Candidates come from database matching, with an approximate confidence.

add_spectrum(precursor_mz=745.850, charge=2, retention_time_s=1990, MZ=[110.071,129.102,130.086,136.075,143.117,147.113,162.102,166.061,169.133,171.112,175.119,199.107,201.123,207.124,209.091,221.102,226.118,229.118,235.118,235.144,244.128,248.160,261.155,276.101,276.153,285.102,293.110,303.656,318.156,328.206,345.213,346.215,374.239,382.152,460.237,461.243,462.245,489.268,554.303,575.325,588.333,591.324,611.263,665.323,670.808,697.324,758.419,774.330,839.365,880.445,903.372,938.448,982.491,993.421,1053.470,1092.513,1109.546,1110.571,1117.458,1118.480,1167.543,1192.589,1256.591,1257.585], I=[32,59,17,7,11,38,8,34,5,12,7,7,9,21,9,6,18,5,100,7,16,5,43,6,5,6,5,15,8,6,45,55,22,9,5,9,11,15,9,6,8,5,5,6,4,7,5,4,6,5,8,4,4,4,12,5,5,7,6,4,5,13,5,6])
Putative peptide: PHM[+15.9949]QTYEVDLNK, 99%
Molecular formula: C64H99N17O22S; Theoretical neutral mass: 1489.6871 Da; Protein: Succinate dehydrogenase [ubiquinone] iron-sulfur subunit, mitochondrial (SDHB, P21912); Protein positions: 56-67; Precursor neutral mass: 1489.685 Da
Annotated peaks: 110.071 -> immonium H | 129.102 -> y(1)-H2O | 130.086 -> y(1)-NH3 | 136.075 -> immonium Y | 147.113 -> y(1) | 201.123 -> internal EV-CO | 207.124 -> a(2) | 229.118 -> internal EV | 235.118 -> b(2) | 244.128 -> y(2)-NH3 | 261.155 -> y(2) | 276.101 -> internal M[+15.9949]Q | 285.102 -> internal HM[+15.9949] | 293.110 -> internal YE | 318.156 -> b(3)-CH4SO | 374.239 -> y(3) | 382.152 -> b(3) | 489.268 -> y(4) | 588.333 -> y(5) | 611.263 -> b(5) | 665.323 -> y(11)-CH4SO^2 | 697.324 -> y(11)^2 | 774.330 -> b(6) | 839.365 -> b(7)-CH4SO | 880.445 -> y(7) | 903.372 -> b(7) | 1092.513 -> y(9)-NH3 | 1109.546 -> y(9) | 1117.458 -> b(9) | 1192.589 -> y(10)-CH4SO | 1256.591 -> y(10) | 1257.585 -> y(10) isotope

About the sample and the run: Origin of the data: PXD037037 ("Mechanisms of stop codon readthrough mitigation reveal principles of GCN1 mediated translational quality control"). The study covers Caenorhabditis elegans and Homo sapiens. Digestion enzyme: trypsin. Measured on Q Exactive HF (HCD).